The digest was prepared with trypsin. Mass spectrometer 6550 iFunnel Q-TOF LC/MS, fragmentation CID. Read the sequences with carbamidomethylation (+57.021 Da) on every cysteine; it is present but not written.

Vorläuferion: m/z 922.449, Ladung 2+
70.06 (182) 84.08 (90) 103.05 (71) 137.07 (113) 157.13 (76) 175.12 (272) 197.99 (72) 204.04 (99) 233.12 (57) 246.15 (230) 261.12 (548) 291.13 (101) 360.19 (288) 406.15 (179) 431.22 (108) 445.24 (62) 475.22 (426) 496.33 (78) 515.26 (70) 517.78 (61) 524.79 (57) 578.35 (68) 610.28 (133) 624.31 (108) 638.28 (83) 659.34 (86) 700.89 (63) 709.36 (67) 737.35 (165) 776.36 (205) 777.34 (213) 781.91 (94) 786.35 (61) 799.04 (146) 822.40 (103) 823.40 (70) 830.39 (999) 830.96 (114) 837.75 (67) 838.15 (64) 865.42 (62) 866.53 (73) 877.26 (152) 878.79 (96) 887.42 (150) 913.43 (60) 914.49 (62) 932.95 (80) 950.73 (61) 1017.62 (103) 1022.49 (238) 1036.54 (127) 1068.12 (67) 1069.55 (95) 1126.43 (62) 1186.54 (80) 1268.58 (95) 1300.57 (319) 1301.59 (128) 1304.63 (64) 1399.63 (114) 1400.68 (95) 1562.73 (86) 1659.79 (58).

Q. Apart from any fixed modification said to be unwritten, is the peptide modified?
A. None.

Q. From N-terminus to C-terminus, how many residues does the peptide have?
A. Length: 16 residues.

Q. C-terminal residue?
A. R = arginine.

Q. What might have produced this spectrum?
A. ALPYVDYVFGNETEAR (99%)

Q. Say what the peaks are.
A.
246.15	y2
776.36	y7
1022.49	y9
1300.57	y11
1399.63	y12
1562.73	y13
1659.79	y14
830.39	y14^2
445.24	b4
659.34	b6
822.40	b7
913.43	precursor-H2O^2
475.22	internal PYVD
70.06	P immonium

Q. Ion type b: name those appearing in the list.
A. b4, b6 and b7.

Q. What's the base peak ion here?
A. The peak at m/z 830.39 is the ion y14^2, which here means the last 14 residues (PYVDYVFGNETEAR), charge 2+.

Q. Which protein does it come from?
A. Adenosine kinase (L484_013051, W9SI26, Morus notabilis), residues 209 to 224.